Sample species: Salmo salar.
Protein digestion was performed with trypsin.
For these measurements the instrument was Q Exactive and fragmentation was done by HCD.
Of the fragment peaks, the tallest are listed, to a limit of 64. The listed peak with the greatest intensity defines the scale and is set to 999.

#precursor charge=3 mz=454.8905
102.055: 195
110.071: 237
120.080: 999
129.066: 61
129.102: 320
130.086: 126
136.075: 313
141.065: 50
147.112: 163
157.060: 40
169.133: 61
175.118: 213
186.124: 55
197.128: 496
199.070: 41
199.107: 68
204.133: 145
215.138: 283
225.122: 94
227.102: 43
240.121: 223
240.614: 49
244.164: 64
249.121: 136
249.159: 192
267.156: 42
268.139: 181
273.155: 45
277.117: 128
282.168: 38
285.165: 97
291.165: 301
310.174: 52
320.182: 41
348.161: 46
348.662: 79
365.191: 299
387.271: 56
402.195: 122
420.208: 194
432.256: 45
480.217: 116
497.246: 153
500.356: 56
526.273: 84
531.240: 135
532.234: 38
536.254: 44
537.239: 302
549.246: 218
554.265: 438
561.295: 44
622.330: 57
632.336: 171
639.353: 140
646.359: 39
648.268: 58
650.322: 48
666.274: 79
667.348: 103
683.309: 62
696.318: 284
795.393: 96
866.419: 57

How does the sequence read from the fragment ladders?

At charge 3+, a precursor m/z of 454.8905 gives a neutral mass of 1361.650 Da.

y-ion ladder, read starting at the C-terminus, from H2O plus a proton (19.018):
y1 147.112: +128.094 = K
y2 204.133: +57.021 = G
y3 291.165: +87.032 = S
y4 420.208: +129.043 = E
y5 549.246: +129.038 = E
y6 696.318: +147.072 = F
y8 866.419: +170.101 = possibly A + V, or G + L/I
From the final y ion to the full peptide (MH+): 496.24 = a stretch of undetermined residues

Take a proton (1.007) as the start and read the b series from the N-terminus:
b2 285.165: +284.158 = possibly Q + R
b4 497.246: +212.081 = possibly D + P
b5 554.265: +57.019 = G
b6 667.348: +113.083 = L/I

So far the sequence reads (284.158 Da)(212.081 Da)GLFEESGK, with masses in place of the unread parts. L stands for leucine or isoleucine, which have the same mass.

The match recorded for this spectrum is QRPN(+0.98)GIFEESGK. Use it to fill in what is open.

Gap 284.158 -> QR (284.160)
Gap 212.081 -> PN(+0.98) (212.080)
Total: 1361.658 Da calculated, 1361.650 Da from the precursor.

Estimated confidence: 0.98
Fragment matches: {"Imm-E": 102.055, "Imm-F": 120.080, "y1-H2O": 129.102, "y1-NH3": 130.086, "y1": 147.112, "y2-H2O": 186.124, "y2": 204.133, "b4-H2O^2": 240.121, "b4-NH3^2": 240.614, "int FE-CO": 249.121, "b2-H2O": 267.156, "b2-NH3": 268.139, "y3-H2O": 273.155, "int FE": 277.117, "b2": 285.165, "y3": 291.165, "y6^2": 348.662, "b3-NH3": 365.191, "y4-H2O": 402.195, "y4": 420.208, "b4-NH3": 480.217, "b4": 497.246, "a5": 526.273, "y5-H2O": 531.240, "b5-H2O": 536.254, "b5-NH3": 537.239, "y5": 549.246, "b5": 554.265, "a6": 639.353, "b6-NH3": 650.322, "b6": 667.348, "y6": 696.318, "y8": 866.419}